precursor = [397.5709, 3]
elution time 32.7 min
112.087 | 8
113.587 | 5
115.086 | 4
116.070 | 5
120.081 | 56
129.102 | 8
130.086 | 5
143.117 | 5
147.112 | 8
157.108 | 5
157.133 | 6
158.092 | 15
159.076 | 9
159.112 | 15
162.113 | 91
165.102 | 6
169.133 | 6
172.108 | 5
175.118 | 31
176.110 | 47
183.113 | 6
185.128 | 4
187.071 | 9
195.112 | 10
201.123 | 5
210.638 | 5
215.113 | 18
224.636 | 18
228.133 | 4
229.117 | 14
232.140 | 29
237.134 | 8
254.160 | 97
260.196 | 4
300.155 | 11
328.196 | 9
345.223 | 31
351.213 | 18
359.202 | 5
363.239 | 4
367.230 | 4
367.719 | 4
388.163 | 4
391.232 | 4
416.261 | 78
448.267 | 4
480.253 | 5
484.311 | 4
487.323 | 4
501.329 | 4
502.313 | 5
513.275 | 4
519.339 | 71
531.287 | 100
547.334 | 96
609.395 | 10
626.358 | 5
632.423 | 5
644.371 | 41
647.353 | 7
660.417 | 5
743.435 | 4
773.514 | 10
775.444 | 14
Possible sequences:
#1 RPPPVLDALGR [0.99]
Modifications: none | Formula: C53H91N17O14 | Monoisotopic mass: 1189.6931 Da | Precursor error: -1.9 ppm | Backbone bonds with an ion: 9 of 10 | Measured neutral mass: 1189.691 Da | Order taken from the database: R1-P2
Ion assignments:
Imm-R-NH3: 112.087
y_1-H2O+: 157.108
internal AL-CO: 157.133
y_1-NH3+: 158.092
internal DA-CO: 159.076
y_1+: 175.118
b_3++: 176.110
internal AL: 185.128
internal DA: 187.071
internal PP: 195.112
internal LD-CO: 201.123
y_2-NH3+: 215.113
b_4++: 224.636
internal LD: 229.117
y_2+: 232.140
b_2-NH3+: 237.134
b_2+: 254.160
internal LDA: 300.155
y_3-NH3+: 328.196
y_3+: 345.223
b_3+: 351.213
internal PPPV: 391.232
y_4+: 416.261
b_4+: 448.267
y_5-H2O+: 513.275
a_5+: 519.339
y_5+: 531.287
b_5+: 547.334
y_6-H2O+: 626.358
a_6+: 632.423
y_6+: 644.371
b_6+: 660.417
y_7+: 743.435
b_7+: 775.444

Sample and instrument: This one is from Homo sapiens. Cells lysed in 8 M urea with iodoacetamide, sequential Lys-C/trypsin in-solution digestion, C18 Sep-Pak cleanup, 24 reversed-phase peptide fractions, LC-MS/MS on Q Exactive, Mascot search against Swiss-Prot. The method of fragmentation was HCD.